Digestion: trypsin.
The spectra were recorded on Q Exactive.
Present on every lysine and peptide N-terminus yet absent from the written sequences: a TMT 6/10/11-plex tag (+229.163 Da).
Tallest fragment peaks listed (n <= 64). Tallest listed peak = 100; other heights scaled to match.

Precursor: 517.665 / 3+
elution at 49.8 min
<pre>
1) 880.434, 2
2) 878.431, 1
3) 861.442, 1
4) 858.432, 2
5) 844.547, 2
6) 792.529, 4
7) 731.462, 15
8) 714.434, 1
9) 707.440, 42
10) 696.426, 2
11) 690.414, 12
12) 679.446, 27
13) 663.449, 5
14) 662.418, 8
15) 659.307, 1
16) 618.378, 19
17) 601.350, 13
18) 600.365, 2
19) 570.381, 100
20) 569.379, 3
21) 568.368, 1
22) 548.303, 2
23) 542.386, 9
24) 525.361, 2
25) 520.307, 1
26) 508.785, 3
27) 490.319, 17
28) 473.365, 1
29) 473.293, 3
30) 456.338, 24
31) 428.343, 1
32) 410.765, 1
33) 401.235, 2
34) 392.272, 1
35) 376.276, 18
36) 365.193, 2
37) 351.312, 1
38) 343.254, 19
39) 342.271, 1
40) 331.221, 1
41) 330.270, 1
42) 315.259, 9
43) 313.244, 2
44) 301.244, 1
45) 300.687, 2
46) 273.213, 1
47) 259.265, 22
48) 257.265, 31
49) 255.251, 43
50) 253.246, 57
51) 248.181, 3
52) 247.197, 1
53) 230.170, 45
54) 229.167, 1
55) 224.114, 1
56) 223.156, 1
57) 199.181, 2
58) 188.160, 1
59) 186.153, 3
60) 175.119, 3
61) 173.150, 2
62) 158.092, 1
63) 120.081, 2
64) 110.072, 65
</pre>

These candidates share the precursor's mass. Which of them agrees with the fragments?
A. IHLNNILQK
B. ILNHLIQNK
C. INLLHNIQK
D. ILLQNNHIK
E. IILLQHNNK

(B)

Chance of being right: 0.99
Assignments:
m/z 376.276: y1
m/z 490.319: y2
m/z 618.378: y3
m/z 731.462: y4
m/z 844.547: y5
m/z 343.254: b1
m/z 456.338: b2
m/z 570.381: b3
m/z 707.440: b4
m/z 410.765: b5++
m/z 473.293: y2-NH3
m/z 600.365: y3-H2O
m/z 601.350: y3-NH3
m/z 714.434: y4-NH3
m/z 690.414: b4-NH3
m/z 315.259: a1
m/z 428.343: a2
m/z 542.386: a3
m/z 679.446: a4
m/z 365.193: internal LNH
m/z 110.072: Imm-H
m/z 230.170: cleaved tag